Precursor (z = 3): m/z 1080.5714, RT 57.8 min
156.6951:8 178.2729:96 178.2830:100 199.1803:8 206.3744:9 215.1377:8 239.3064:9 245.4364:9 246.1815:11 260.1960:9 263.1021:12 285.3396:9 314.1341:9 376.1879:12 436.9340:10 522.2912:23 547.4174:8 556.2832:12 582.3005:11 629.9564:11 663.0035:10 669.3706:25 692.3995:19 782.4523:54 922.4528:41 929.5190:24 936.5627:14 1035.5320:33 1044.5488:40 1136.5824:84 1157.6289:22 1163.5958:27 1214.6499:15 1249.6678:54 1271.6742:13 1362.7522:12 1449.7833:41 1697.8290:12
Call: GERNVLIFDLGGGTFDVSILTIDDGIFEVK [99%]
Calculated mass: 3238.6762 Da | Precursor neutral mass: 3238.692 Da
Peak identities:
156.6951 8 unknown
178.2729 96 unknown
178.2830 100 unknown
199.1803 8 unknown
206.3744 9 unknown
215.1377 8 LT internal
239.3064 9 unknown
245.4364 9 unknown
246.1815 11 y2
260.1960 9 unknown
263.1021 12 FD internal
285.3396 9 unknown
314.1341 9 unknown
376.1879 12 IFD internal
436.9340 10 unknown
522.2912 23 y4
547.4174 8 unknown
556.2832 12 b5
582.3005 11 unknown
629.9564 11 unknown
663.0035 10 unknown
669.3706 25 b6
692.3995 19 y6
782.4523 54 b7
922.4528 41 y8
929.5190 24 b8
936.5627 14 unknown
1035.5320 33 y9
1044.5488 40 b9
1136.5824 84 y10
1157.6289 22 b10
1163.5958 27 unknown
1214.6499 15 b11
1249.6678 54 y11
1271.6742 13 b12
1362.7522 12 y12
1449.7833 41 y13
1697.8290 12 unknown

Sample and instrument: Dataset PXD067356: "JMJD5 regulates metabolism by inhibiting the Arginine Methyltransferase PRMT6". Species in the dataset: Homo sapiens and Mus musculus. Protein digestion was performed with trypsin. MS/MS on Orbitrap Fusion Lumos, fragmentation by HCD.